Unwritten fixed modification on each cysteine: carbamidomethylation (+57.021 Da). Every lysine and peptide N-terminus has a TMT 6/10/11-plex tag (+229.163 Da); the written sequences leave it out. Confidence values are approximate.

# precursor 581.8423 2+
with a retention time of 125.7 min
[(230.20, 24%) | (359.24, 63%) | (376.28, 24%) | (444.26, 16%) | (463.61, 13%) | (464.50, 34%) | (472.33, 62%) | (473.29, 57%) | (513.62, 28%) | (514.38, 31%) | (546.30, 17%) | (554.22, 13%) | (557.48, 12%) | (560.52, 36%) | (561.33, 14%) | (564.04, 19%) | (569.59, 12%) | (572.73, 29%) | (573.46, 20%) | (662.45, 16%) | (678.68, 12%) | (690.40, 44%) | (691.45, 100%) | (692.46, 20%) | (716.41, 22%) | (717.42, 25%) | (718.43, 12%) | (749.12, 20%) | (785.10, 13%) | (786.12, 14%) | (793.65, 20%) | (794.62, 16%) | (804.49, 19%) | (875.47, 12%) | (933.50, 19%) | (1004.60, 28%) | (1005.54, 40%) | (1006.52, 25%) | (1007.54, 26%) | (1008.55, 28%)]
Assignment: ALFENAIR
Confidence: 0.95
Explained intensity: 24% | Bonds covered: 4 of 7 | Protein match: Nuclear exosome regulator NRDE2 (Nrde2, Q80XC6) | Measured neutral mass: 1161.670 Da
Identified fragments: y3 at 359.24 | y4 at 473.29 | b3 at 561.33 | precursor-H2O^2 at 572.73 | a4 at 662.45 | b4 at 690.40 | b5 at 804.49 | b6 at 875.47

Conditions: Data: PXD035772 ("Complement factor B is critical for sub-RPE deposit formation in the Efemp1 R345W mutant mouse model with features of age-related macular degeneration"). Organism(s): Mus musculus. Whole eyes minus lens; reduction, alkylation, ethanol-chloroform precipitation, trypsin digestion, TMT11 labelling, pooled, high-pH reversed-phase fractionation into 12 fractions, SPS-MS3 on Orbitrap Fusion Lumos. Protease for the digest: trypsin. Tandem mass spectra were obtained on Orbitrap Fusion Lumos by means of CID fragmentation. Fragment tolerance: 0.5 m/z.